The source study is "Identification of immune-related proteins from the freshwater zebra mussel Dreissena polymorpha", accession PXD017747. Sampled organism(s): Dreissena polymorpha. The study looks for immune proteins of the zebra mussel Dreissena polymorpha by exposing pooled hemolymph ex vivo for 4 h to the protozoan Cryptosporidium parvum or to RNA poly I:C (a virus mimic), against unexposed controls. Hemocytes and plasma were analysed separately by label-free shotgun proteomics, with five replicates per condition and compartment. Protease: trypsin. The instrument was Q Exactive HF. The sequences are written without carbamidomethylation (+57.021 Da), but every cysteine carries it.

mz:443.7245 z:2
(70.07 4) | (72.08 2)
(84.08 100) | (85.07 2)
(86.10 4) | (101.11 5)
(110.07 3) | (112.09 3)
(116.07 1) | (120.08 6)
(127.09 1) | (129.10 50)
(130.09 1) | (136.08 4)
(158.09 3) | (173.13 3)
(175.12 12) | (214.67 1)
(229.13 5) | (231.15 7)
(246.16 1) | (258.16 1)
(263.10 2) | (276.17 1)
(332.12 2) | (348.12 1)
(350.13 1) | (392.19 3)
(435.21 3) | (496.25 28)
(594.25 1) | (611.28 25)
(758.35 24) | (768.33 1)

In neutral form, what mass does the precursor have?
Subtract 1.00728 from the m/z and multiply the result by 2: 885.434 Da.

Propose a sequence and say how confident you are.
KFDSYAR - 0.99

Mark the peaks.
y(1)+: 175.12
y(2)+: 246.16
y(4)+: 496.25
y(5)+: 611.28
y(6)+: 758.35
b(2)+: 276.17
y(1)-NH3+: 158.09
y(2)-NH3+: 229.13
y(3)-NH3+: 392.19
y(5)-NH3+: 594.25
b(2)-H2O+: 258.16
a(1)+: 101.11
p-NH3++: 435.21
internal-FDS-H2O: 332.12
internal-FDS: 350.13
imm. K-NH3: 84.08
imm. R-NH3: 112.09
imm. F: 120.08
imm. Y: 136.08

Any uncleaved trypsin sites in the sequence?
It contains 1, located after K1.

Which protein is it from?
Uncharacterized protein (DPMN_114026, A0A9D4KJ51), residues 670 to 676.

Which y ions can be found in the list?
y1, y2, y4, y5 and y6.

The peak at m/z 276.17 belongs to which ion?
Ion: b(2)+. m/z: 276.17. Corresponds to the first 2 residues (KF), charge 1+.